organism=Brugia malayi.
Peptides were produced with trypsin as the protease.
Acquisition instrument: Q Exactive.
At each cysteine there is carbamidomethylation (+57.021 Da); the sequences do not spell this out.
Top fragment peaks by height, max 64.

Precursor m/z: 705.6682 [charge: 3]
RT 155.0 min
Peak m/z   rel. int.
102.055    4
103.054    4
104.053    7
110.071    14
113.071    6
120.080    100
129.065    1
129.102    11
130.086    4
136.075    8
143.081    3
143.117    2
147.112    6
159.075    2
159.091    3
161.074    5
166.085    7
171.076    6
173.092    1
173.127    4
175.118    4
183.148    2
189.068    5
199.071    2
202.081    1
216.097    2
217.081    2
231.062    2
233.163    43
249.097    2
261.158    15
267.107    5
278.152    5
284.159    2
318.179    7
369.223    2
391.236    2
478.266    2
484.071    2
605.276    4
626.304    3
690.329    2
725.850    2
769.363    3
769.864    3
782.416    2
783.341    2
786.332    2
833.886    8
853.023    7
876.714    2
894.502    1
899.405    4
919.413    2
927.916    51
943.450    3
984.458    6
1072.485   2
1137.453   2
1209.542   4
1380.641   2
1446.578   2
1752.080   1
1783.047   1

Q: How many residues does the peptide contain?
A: Residues: 19.

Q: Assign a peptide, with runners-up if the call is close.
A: FLGMESAGIHESTYNSIMK - firm, 99%

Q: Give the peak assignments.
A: immonium E = 102.055 | immonium M = 104.053 | immonium H = 110.071 | immonium F = 120.080 | int. AG = 129.065 | y_1-18 = 129.102 | y_1-17 = 130.086 | immonium Y = 136.075 | y_1 = 147.112 | int. SA = 159.075 | int. GM-28 = 161.074 | int. GM = 189.068 | int. ES-18 = 199.071 | int. NS = 202.081 | int. SAG = 216.097 | int. ES = 217.081 | a_2 = 233.163 | int. HE-18 = 249.097 | b_2 = 261.158 | int. HE = 267.107 | y_2 = 278.152 | b_3 = 318.179 | y_3 = 391.236 | y_4 = 478.266 | y_10(2+) = 605.276 | y_12(2+) = 690.329 | y_13(2+) = 725.850 | y_14(2+) = 769.363 | y_14(2+) 13C = 769.864 | y_15(2+) = 833.886 | y_16(2+) = 899.405 | b_17(2+) = 919.413 | y_17(2+) = 927.916 | y_8 = 943.450 | y_18(2+) = 984.458 | y_9 = 1072.485 | y_10 = 1209.542